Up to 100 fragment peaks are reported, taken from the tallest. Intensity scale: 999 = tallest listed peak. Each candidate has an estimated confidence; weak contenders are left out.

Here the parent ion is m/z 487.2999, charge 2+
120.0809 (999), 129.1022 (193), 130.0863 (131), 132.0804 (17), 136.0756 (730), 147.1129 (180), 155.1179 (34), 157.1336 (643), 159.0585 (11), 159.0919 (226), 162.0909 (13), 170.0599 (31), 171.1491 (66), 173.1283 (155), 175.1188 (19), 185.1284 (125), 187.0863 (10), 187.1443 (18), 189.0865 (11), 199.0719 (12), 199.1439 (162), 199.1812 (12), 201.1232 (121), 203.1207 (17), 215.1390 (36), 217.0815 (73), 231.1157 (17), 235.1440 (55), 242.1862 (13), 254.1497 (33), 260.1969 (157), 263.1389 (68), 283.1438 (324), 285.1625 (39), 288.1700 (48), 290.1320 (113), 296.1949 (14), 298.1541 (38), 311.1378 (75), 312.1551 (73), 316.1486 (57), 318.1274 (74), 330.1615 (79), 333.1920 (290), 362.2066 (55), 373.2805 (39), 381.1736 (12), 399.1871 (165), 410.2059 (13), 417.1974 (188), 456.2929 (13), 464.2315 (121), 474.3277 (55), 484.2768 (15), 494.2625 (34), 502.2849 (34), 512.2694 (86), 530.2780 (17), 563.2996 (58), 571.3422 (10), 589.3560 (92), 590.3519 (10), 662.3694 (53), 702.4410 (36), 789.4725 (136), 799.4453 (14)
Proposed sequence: ALSIDTILK
Posterior probability: 0.99
Modifications: none
Elemental formula: C44H80N10O14
Monoisotopic mass: 972.5855 Da
Cleavages seen: 7 of 8
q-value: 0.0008
Protein: DUF4954 domain-containing protein (TDE_0846, Q73PF3)
Residues: 496-504
Observed mass: 972.585 Da
Residues whose order the peaks leave open: A1-L2
Labelled peaks: 147.1129 is y1, 260.1969 is y2, 373.2805 is y3, 474.3277 is y4, 589.3560 is y5, 702.4410 is y6, 789.4725 is y7, 185.1284 is b2, 129.1022 is y1-H2O, 130.0863 is y1-NH3, 242.1862 is y2-H2O, 571.3422 is y5-H2O, 254.1497 is b3-H2O, 157.1336 is a2, 316.1486 is internal SID, 417.1974 is internal SIDT
Another precursor seems to contribute: FYVVMWK (2+), giving 311.1378 is b2, 333.1920 is y2, 410.2059 is b3, 464.2315 is y3, 563.2996 is y4, 662.3694 is y5

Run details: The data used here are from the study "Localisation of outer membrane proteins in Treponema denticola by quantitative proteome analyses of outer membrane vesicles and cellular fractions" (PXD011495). The sample originates from Treponema denticola ATCC 35405. Experimental condition: strain: ATCC 35405. The enzyme used for digestion was trypsin. Analysis was carried out on Q Exactive.